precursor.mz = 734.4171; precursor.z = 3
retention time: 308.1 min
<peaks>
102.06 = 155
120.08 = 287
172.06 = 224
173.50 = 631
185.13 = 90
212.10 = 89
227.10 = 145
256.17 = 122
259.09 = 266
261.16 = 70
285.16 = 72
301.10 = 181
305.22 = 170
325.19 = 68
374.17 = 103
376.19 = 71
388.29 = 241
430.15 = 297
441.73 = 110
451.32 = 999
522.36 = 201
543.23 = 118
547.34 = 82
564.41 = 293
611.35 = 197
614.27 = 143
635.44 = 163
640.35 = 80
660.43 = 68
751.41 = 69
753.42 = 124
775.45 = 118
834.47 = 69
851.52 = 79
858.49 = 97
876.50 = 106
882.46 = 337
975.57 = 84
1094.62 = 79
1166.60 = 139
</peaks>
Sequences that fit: {"(tmtpro)-FTAEELGNIASELAK(tmtpro)": 0.99}
Modified residues: a TMTpro tag on the N-terminus and a TMTpro tag on K15
Chemical formula: C86[13C]14H163N19[15N]4O31
Calculated mass: 2200.2236 Da
Bonds covered: 7 of 14
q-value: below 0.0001
From protein: IQ motif containing GTPase activating protein 3 (Iqgap3, F8VQ29)
Position in protein: 167-181
Fragment matches: 102.06 -> imm(E), 120.08 -> imm(F), 285.16 -> internal LGN, 305.22 -> tag ion, 451.32 -> y1, 522.36 -> y2, 635.44 -> y3, 753.42 -> b4, 851.52 -> y5, 882.46 -> b5, 1166.60 -> b8

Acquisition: The sample was prepared from Mus musculus. Enzymatic digestion was performed using trypsin. The measurements used Orbitrap Fusion as the mass spectrometer and HCD for fragmentation.